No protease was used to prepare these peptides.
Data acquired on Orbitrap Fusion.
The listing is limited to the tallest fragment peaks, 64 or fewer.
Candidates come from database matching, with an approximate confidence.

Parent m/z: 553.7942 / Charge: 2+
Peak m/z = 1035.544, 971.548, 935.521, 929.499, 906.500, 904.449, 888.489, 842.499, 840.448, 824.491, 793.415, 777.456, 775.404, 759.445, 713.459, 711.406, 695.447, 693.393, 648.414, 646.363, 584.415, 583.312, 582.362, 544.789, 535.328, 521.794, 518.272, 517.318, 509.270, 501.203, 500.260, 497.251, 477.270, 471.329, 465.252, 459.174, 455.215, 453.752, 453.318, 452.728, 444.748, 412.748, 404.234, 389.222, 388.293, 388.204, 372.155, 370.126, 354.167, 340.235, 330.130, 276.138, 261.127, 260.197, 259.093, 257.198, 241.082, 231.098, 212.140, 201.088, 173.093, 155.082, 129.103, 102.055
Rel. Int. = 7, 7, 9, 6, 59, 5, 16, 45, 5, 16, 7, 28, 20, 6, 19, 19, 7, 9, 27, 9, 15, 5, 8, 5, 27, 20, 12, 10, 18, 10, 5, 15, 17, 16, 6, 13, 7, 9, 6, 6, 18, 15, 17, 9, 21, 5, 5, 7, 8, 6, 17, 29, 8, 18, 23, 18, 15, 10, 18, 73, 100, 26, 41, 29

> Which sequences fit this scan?
AEEEIM(ox)KKI
Confidence in the match: 0.99

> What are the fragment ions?
173.09 = a2, 201.09 = b2, 906.50 = y7, 842.50 = y7-CH4SO, 102.06 = E immonium, 276.14 = internal-M(ox)K, 777.46 = y6, 535.33 = y4, 648.41 = y5, 259.09 = internal-EE, 388.29 = y3, 521.79 = parent-CH4SO²⁺, 713.46 = y6-CH4SO, 509.27 = y8-H2O²⁺, 260.20 = y2, 257.20 = internal-KK, 444.75 = y7-H2O²⁺, 330.13 = b3, 404.23 = internal-M(ox)KK, 471.33 = y4-CH4SO, 888.49 = y7-H2O, 241.08 = internal-EE-H2O, 584.42 = y5-CH4SO, 459.17 = b4, 518.27 = y8²⁺, 517.32 = y4-H2O, 231.10 = internal-EE-CO, 453.75 = y7²⁺, 389.22 = internal-IM(ox)K, 261.13 = internal-IM(ox), 1035.54 = y8, 971.55 = y8-CH4SO, 759.45 = y6-H2O, 544.79 = parent-H2O²⁺

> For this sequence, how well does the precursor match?
That is an error of +4.5 ppm, since the calculated m/z is 553.7917.

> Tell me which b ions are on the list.
b2, b3 and b4.